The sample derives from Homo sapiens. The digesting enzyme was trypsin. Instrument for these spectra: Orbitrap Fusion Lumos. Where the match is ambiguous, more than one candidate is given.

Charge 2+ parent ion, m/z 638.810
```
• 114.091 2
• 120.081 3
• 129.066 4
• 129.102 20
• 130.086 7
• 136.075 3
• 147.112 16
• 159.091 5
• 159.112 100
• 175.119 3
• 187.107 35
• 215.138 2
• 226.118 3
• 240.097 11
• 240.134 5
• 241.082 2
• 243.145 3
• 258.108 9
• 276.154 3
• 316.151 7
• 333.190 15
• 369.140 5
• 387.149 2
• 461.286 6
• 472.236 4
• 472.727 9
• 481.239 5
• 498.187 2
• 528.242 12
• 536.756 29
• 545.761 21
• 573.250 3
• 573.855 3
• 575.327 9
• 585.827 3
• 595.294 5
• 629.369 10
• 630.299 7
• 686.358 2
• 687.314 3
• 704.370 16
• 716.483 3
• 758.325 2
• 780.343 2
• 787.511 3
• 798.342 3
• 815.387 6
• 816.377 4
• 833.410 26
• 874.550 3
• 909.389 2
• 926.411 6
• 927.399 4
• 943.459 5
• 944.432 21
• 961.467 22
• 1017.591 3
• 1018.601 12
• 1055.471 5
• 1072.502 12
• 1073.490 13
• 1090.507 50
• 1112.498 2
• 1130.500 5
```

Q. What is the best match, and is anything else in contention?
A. SVEQEENKWK, very strong, 99%

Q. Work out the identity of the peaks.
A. [(159.112, "a2"), (1090.507, "y8"), (187.107, "b2"), (536.756, "y8-H2O++"), (833.410, "y6"), (961.467, "y7"), (944.432, "b8"), (545.761, "y8++"), (129.102, "y1-H2O"), (704.370, "y5"), (147.112, "y1"), (333.190, "y2"), (1073.490, "y8-NH3"), (1072.502, "y8-H2O"), (240.097, "internal-EQ-H2O"), (575.327, "y4"), (258.108, "internal-EQ"), (130.086, "y1-NH3"), (316.151, "b3"), (630.299, "precursor-NH3++"), (461.286, "y3"), (926.411, "b8-H2O"), (1130.500, "b9"), (943.459, "y7-H2O"), (481.239, "y7++"), (369.140, "internal-EQE-H2O"), (595.294, "y9++"), (159.091, "immonium W"), (472.236, "y7-H2O++"), (927.399, "b8-NH3"), (243.145, "internal-NK"), (573.250, "b5"), (686.358, "y5-H2O"), (1112.498, "b9-H2O"), (387.149, "internal-EQE")]

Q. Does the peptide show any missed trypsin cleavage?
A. 1 missed: after K8.